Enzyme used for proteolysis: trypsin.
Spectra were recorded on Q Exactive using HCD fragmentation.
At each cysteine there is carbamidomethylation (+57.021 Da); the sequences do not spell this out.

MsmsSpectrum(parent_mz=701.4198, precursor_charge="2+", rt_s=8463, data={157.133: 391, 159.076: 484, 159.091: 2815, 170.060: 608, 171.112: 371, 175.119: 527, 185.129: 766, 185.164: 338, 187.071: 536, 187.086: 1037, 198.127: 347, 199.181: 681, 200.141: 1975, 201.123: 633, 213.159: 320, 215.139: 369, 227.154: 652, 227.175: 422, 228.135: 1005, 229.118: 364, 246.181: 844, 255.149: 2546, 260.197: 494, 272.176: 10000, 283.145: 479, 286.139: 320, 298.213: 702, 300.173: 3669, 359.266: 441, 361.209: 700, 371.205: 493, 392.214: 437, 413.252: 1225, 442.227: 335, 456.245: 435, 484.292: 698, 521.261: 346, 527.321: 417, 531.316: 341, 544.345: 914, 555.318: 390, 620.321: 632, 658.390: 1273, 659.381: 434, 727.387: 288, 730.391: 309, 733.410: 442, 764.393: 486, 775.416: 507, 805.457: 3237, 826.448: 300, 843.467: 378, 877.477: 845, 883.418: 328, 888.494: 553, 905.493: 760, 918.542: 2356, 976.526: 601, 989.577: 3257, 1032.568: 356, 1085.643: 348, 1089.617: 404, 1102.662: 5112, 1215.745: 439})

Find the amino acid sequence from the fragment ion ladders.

The 2+ precursor at m/z 701.4198 corresponds to a neutral mass of 1400.825 Da.

y ions read from the C-terminal end; the starting point is water plus a proton (19.018):
y2 260.197: +241.179 = possibly K + L/I (order not shown)
y3 359.266: +99.069 = V
y5 544.345: +185.079 = possibly A + N, or G + Q (order not shown)
y6 658.390: +114.045 = N
y7 805.457: +147.067 = F
y8 918.542: +113.085 = L/I
y9 989.577: +71.035 = A
y10 1102.662: +113.085 = L/I
y11 1215.745: +113.083 = L/I
Gap between the last y ion and the whole peptide (MH+): 186.09 = W

b series read N-terminus first; origin at a proton (1.007):
b2 300.173: +299.166 = possibly L/I + W (order not shown)
b3 413.252: +113.079 = L/I
b4 484.292: +71.040 = A

From these steps alone: WLLALFN(185.079 Da)V(241.179 Da). L stands for leucine or isoleucine, which have the same mass.

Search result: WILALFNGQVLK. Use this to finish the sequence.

Gap 185.079 -> GQ (185.080)
Gap 241.179 -> LK (241.179)
Whole peptide: calculated 1400.818 Da, measured 1400.825.

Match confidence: 99%
Peak labels: a2 272.176; y10 1102.662; b2 300.173; y9 989.577; y7 805.457; Imm-W 159.091; y8 918.542; int(QV-28) 200.141; y6 658.390; b3 413.252; int(QV) 228.135; y5 544.345; int(LA) 185.129; int(ILA) 298.213; b4 484.292; int(IL-28) 199.181; y2 260.197; y3 359.266; y11 1215.745; int(IL) 227.175; y5-17 527.321; int(LA-28) 157.133; y10-17 1085.643; int(VL-28) 185.164; int(VL) 213.159